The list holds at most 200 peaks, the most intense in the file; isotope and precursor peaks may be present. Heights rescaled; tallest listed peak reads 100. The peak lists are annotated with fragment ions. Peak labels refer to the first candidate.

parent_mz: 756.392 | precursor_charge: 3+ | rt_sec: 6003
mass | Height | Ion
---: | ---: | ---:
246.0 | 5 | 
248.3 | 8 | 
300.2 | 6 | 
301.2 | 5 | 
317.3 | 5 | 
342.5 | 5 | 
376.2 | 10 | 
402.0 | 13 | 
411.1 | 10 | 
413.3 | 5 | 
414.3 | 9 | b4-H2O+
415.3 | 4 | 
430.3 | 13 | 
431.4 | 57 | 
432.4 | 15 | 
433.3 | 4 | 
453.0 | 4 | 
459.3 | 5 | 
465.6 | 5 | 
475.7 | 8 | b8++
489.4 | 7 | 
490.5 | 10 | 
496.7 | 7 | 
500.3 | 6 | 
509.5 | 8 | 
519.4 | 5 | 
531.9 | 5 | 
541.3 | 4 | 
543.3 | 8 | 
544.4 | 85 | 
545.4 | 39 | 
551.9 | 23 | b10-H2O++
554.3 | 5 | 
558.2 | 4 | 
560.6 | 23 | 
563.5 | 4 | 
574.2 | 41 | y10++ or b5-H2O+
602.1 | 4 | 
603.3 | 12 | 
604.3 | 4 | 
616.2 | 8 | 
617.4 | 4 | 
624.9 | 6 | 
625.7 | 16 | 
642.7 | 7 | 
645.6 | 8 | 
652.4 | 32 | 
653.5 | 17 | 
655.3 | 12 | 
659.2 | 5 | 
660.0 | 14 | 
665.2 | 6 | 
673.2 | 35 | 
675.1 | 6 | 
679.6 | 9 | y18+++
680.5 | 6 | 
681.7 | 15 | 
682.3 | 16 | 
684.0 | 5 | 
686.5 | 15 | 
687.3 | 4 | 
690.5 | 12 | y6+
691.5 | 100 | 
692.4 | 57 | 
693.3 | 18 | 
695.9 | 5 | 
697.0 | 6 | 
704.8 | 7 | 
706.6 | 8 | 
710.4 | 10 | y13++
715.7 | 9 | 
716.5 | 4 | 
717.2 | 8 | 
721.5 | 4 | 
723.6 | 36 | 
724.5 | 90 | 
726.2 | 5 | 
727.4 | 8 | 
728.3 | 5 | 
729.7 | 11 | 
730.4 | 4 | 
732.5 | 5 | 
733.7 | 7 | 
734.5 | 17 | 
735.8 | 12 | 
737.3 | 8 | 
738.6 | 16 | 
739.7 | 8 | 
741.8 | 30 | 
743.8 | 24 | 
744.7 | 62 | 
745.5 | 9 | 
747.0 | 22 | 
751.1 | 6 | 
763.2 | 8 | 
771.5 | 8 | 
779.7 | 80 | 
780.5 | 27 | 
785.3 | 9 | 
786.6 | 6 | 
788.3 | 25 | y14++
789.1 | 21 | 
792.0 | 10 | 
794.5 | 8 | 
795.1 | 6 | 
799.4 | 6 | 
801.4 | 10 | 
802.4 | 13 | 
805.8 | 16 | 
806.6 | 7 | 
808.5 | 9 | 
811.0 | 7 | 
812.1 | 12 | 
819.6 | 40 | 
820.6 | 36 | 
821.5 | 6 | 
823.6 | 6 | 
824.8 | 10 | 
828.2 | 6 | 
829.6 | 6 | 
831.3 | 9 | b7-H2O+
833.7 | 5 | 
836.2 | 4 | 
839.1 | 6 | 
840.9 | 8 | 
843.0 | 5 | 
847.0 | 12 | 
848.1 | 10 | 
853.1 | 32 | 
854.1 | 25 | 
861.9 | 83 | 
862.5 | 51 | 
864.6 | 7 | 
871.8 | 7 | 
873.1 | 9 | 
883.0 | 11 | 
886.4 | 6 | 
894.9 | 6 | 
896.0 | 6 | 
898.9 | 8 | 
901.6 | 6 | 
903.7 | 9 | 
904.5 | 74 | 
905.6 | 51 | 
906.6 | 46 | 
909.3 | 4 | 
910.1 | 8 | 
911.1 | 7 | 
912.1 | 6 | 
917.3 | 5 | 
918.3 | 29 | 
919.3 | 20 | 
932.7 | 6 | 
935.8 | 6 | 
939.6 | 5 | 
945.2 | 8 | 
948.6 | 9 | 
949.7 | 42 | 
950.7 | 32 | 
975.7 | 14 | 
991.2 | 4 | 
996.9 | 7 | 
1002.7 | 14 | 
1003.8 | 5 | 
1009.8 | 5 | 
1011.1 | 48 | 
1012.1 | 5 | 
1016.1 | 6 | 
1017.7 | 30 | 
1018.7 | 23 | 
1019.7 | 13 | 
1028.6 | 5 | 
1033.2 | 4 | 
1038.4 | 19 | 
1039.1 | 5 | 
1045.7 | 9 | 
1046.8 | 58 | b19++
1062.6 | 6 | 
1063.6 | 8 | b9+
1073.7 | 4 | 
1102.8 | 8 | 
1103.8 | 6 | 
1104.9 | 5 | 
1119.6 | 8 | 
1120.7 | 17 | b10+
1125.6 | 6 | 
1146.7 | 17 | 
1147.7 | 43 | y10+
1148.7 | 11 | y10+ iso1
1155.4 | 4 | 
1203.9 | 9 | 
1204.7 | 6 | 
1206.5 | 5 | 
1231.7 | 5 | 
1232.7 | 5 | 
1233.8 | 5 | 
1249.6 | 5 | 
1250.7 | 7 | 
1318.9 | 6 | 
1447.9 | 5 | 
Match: AC[+57.0215]LSC[+57.0215]TRTLGLTSRESVLSR
Chance of being right: 0.70

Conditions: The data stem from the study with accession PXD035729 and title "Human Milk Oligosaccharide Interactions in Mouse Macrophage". The sample was sourced from Mus musculus. Conditions of this sample: strain: RAW 264.7; material: macrophage cells; extract: streptavidin enrichment of probe-crosslinked proteins. Peptides were generated by digestion with trypsin. Fragmentation by CID. Fragment m/z values are accurate only to about 0.5.